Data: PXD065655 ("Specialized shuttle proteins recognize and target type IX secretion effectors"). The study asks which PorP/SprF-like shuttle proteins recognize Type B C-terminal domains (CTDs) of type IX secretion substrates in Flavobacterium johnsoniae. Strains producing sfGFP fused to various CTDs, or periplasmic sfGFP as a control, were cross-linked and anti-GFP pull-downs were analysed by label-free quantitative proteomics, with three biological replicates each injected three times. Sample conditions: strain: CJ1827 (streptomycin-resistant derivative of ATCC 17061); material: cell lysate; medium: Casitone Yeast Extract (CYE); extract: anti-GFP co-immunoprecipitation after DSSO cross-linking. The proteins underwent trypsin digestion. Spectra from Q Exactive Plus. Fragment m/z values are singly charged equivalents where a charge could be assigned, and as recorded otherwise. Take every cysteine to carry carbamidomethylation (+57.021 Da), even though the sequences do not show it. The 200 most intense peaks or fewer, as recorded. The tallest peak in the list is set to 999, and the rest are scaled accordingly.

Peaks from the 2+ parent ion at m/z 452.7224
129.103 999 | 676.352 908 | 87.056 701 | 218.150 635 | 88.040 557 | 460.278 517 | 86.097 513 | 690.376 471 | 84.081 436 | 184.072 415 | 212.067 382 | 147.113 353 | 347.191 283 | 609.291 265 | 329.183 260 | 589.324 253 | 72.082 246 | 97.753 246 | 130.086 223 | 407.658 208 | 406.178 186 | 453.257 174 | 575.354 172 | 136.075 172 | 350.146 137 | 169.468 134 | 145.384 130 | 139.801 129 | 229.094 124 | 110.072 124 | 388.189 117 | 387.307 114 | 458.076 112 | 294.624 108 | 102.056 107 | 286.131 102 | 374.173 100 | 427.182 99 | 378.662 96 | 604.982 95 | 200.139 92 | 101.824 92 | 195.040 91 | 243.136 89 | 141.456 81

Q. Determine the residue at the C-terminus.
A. Lysine (K).

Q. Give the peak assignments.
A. 147.113 -> y1+ +K, 218.150 -> y2+ +A, 347.191 -> y3+ +E, 460.278 -> y4+ +L, 589.324 -> y5+ +E, 676.352 -> y6+ +S, 229.094 -> b2+ +NN, 129.103 -> y1-H2O+, 130.086 -> y1-NH3+, 200.139 -> y2-H2O+, 329.183 -> y3-H2O+, 212.067 -> b2-NH3+, 87.056 -> a1+, 243.136 -> int(EL), 84.081 -> immonium K-NH3, 86.097 -> immonium L/I, 102.056 -> immonium E

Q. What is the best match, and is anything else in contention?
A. NNSELEAK
Conf.: firm

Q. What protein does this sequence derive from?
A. Heat-shock protein (BKM63_22310, A0A1J7BM72), residues 129 to 136; the same sequence is also encoded elsewhere (other genes: 1).

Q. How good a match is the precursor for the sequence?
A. We calculate m/z 452.7222, so the error is +0.5 ppm.

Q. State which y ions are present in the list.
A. y1, y2, y3, y4, y5 and y6.

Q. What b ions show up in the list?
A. b2.